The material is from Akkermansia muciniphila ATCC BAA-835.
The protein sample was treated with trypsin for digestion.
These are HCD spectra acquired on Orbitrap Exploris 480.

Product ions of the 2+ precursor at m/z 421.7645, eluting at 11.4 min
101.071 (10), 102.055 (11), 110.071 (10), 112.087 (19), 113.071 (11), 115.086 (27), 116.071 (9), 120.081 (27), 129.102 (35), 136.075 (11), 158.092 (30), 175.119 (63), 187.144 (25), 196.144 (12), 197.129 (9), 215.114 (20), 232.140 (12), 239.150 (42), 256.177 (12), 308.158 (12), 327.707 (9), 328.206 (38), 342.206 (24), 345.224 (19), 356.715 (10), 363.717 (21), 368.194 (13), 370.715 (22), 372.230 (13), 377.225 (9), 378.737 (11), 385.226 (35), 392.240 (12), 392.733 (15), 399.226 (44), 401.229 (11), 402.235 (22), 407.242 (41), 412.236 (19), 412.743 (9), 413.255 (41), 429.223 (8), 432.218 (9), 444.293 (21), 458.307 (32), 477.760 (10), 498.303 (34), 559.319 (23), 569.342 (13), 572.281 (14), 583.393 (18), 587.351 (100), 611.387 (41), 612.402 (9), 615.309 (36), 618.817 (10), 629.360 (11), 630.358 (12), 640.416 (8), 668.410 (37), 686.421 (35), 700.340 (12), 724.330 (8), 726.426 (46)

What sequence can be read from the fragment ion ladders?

From precursor m/z 421.7645 and charge 2+, the neutral mass comes to 841.514 Da.

y series, C-terminal residue first, counted from water plus a proton (19.018):
y1 175.119: +156.101 = R
y2 232.140: +57.021 = G
y3 345.224: +113.084 = L/I
y4 458.307: +113.083 = L/I
y5 587.351: +129.044 = E
Intact peptide (MH+) less the final y ion: 255.17 = tentatively R + V, order unknown

b series, read from the N-terminus, starting from a proton (1.007):
b2 256.177: +255.170 = tentatively R + V, order unknown
b4 498.303: +242.126 = tentatively E + L/I, or K + N, order unknown
b5 611.387: +113.084 = L/I
b6 668.410: +57.023 = G
Between the last b ion and the whole peptide (MH+ - H2O): 156.10 = R

That gives [255.170 Da]ELLGR; these steps do not settle the rest. L = Leu or Ile.

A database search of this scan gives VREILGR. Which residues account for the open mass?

255.170 Da is VR, whose residues add up to 255.170.
The peptide's calculated mass is 841.513 Da.

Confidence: 99%
Matched peaks:
| m/z | ion |
|---|---|
| 102.06 | imm. E |
| 112.09 | imm. R-NH3 |
| 158.09 | y_1-NH3 |
| 175.12 | y_1 |
| 215.11 | y_2-NH3 |
| 232.14 | y_2 |
| 239.15 | b_2-NH3 |
| 256.18 | b_2 |
| 345.22 | y_3 |
| 363.72 | y_6-NH3²⁺ |
| 368.19 | b_3-NH3 |
| 372.23 | y_6²⁺ |
| 413.26 | precursor-NH3²⁺ |
| 458.31 | y_4 |
| 498.30 | b_4 |
| 569.34 | y_5-H2O |
| 583.39 | a_5 |
| 587.35 | y_5 |
| 611.39 | b_5 |
| 640.42 | a_6 |
| 668.41 | b_6 |
| 726.43 | y_6-NH3 |